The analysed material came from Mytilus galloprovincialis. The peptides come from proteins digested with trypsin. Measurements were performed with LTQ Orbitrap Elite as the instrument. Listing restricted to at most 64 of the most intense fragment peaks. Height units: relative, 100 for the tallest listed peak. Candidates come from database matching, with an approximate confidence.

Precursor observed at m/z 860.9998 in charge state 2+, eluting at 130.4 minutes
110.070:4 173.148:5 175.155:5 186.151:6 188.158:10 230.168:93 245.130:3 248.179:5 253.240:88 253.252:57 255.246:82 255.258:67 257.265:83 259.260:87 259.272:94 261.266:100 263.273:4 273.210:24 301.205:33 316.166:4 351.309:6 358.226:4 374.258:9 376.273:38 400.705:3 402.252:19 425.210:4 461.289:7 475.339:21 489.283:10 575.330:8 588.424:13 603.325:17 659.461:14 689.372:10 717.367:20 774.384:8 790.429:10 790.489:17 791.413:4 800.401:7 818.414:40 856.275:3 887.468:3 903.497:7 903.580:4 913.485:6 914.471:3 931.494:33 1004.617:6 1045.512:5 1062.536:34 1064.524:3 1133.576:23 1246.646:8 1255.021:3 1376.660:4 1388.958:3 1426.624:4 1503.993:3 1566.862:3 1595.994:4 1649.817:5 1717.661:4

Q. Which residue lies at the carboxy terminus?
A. Lysine [K].

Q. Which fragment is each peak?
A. 376.273 y1 +K[TMT6plex] | 475.339 y2 +V | 588.424 y3 +L | 659.461 y4 +A | 903.580 y6 +LM | 301.205 b1 +[TMT6plex]-A | 402.252 b2 +T | 489.283 b3 +S | 603.325 b4 +N | 717.367 b5 +N | 818.414 b6 +T | 931.494 b7 +L | 1062.536 b8 +M | 1133.576 b9 +A | 1246.646 b10 +L | 800.401 b6-H2O | 913.485 b7-H2O | 914.471 b7-NH3 | 1045.512 b8-NH3 | 273.210 a1 | 374.258 a2 | 461.289 a3 | 575.330 a4 | 689.372 a5 | 903.497 a7 | 316.166 internal-LMA | 230.168 intact tag

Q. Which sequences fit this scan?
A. [TMT6plex]-ATSNNTLMALVK[TMT6plex]
Conf.: 99%